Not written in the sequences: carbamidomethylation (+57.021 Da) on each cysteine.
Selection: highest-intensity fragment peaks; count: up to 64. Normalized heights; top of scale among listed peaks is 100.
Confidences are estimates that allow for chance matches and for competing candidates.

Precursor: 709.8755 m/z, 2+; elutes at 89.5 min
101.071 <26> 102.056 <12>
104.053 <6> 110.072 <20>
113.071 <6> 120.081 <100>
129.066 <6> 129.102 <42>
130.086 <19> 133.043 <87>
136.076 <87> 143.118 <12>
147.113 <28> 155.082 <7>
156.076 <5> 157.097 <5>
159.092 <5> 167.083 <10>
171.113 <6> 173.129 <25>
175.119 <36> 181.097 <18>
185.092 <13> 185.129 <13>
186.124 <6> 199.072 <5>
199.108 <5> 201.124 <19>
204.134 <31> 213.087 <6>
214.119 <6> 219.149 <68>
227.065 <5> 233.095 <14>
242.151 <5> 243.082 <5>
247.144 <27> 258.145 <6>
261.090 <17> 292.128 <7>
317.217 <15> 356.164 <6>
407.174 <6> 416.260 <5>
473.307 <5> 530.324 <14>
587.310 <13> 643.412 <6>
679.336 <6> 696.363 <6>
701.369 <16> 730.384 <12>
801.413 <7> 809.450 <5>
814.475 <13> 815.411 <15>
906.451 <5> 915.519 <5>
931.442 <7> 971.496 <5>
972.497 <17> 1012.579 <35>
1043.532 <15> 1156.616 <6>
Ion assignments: 120.081: imm(F); 129.102: y(1)-H2O+; 130.086: y(1)-NH3+; 133.043: imm(C(cam)); 147.113: y(1)+; 186.124: y(2)-H2O+; 204.134: y(2)+; 214.119: internal-GGV; 219.149: a(2)+; 247.144: b(2)+; 317.217: y(3)+; 407.174: b(3)+; 473.307: y(5)+; 530.324: y(6)+; 643.412: y(7)+; 814.475: y(9)+; 915.519: y(10)+; 1012.579: y(11)+
Peptide call: FVCPTGNIGGVIGK [confident]
Modifications: only the fixed ones; Formula: C63H103N17O18S; Theoretical neutral mass: 1417.7388 Da; Mass error: -1.6 ppm; Backbone bonds with an ion: 10 of 13; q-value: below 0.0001; Neutral mass: 1417.736 Da; Residues the ladder does not order: F1-V2, G6-N7, G10-V11

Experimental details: Sample from Glycine max. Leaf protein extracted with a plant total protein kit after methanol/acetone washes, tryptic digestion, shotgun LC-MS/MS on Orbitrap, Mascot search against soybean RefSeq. Sample conditions: material: leaf; setting: growth chamber, vermiculite; time: 28 days after planting. Cleaved with trypsin. Run on Q Exactive HF.